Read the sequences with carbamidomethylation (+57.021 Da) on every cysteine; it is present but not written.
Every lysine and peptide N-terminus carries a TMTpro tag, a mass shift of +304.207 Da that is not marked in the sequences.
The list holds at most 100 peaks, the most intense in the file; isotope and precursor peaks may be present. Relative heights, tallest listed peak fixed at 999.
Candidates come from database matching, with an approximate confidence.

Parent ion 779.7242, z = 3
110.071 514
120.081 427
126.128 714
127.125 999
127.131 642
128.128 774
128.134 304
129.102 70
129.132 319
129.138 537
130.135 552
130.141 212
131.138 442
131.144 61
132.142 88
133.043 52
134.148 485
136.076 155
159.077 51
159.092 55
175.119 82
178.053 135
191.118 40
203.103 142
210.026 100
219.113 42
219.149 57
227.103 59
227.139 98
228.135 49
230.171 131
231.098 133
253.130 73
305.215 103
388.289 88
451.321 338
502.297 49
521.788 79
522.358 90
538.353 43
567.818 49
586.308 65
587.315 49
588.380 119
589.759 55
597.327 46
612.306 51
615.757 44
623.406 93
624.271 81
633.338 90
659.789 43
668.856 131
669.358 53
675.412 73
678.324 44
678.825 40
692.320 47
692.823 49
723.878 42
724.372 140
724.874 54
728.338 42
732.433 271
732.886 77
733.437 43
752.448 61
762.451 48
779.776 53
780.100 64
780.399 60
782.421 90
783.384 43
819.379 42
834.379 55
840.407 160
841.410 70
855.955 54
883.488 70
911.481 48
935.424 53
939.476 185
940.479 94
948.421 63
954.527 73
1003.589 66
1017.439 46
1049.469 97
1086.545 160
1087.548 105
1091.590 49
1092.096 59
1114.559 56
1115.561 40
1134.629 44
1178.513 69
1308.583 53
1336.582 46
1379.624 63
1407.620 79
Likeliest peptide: GEYQ[+0.9840]GVFHCAMETAK
Est. probability: 0.99
Mods: deamidation on Q4
Molecular formula: C90[13C]14H159N21[15N]4O31S2
Precursor mass error: +3.5 ppm
Explained intensity: 67%
Bond coverage: 11 of 14
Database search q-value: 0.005
Species: Mus musculus
Measured neutral mass: 2336.151 Da
Residues whose order the peaks leave open: G1-Q4
Fragment annotation: 451.32 is y1+, 522.36 is y2+, 623.41 is y3+, 752.45 is y4+, 883.49 is y5+, 954.53 is y6+, 1114.56 is y7+, 783.38 is b4+, 840.41 is b5+, 939.48 is b6+, 1086.55 is b7+, 612.31 is b8++, 692.32 is b9++, 911.48 is a6+, 110.07 is immonium H, 120.08 is immonium F, 133.04 is immonium C(cam), 136.08 is immonium Y, 305.22 is intact tag, 126.13 is reporter ion, 127.13 is reporter ion, 127.13 is reporter ion, 128.13 is reporter ion, 128.13 is reporter ion, 129.13 is reporter ion, 129.14 is reporter ion, 130.14 is reporter ion, 130.14 is reporter ion, 131.14 is reporter ion, 131.14 is reporter ion, 132.14 is reporter ion, 134.15 is reporter ion, 692.82 is b9++ isotope, 841.41 is b5+ isotope, 940.48 is b6+ isotope, 1087.55 is b7+ isotope, 1115.56 is y7+ isotope

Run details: The study covers Acyrthosiphon pisum and Mus musculus. Carbonate membrane enrichment, NEM blocking of free cysteines, Lys-C/trypsin digestion, TMTpro labelling, SDC acid precipitation, DTT de-palmitoylation and iodoacetamide alkylation, high-pH RP fractionation into 20 fractions; nanoLC C18, Orbitrap Exploris 480, HCD. Recorded for this sample: material: tissue membrane protein fraction (pooled TMT mix of six tissues); tmt channels: kidney, heart, brain, liver, brown adipose tissue, white adipose tissue (2 replicates each), tissue mixture; extract: SDC-ACE enriched de-palmitoylated peptides; method: TMTpro labelling, high pH RP fractionation, Orbitrap Exploris 480, HCD; fraction: high pH fraction 04. Protease: trypsin. Spectra were acquired by HCD fragmentation.